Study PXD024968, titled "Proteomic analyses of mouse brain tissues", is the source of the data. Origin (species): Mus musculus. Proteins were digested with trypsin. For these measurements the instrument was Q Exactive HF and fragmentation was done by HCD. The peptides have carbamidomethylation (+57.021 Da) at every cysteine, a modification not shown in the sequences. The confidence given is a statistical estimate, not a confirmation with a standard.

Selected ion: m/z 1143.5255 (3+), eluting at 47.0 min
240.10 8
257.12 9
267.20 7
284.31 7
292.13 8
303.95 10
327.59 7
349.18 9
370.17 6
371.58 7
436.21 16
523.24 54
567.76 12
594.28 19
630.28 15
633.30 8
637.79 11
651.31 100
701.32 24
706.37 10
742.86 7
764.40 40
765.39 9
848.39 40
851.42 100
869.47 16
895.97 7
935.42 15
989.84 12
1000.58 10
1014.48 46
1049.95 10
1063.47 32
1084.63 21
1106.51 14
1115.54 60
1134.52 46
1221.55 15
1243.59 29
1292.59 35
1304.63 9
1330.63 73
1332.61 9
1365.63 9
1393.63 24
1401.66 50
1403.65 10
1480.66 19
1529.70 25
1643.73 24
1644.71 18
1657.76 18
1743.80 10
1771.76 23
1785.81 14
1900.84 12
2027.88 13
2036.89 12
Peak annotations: 349.18 [y3], 436.21 [y4], 523.24 [y5], 594.28 [y6], 651.31 [y7], 764.40 [y8], 851.42 [y9], 1014.48 [y10], 1115.54 [y11], 1243.59 [y12], 1330.63 [y13], 1401.66 [y14], 1529.70 [y15], 1657.76 [y16], 1785.81 [y17], 630.28 [b5], 701.32 [b6], 848.39 [b7], 935.42 [b8], 1063.47 [b9], 1134.52 [b10], 567.76 [b10(2+)], 1221.55 [b11], 1292.59 [b12], 1393.63 [b13], 1480.66 [b14], 1643.73 [b15], 1771.76 [b16], 2027.88 [b18], 1049.95 [b19(2+)], 633.30 [y7-H2O], 637.79 [b12-H2O(2+)], 1365.63 [a13], 257.12 [int. QQ], 292.13 [int. YQ]
Match: RQESEAFSQASATSYQQQASQTYSLGASSSSR - 99%
PTMs: none; Formula: C140H218N44O57; Matched intensity: 81%; Bond coverage: 25 of 31; Neutral mass: 3427.555 Da; Residues whose order the peaks leave open: R1-E5, S30-R32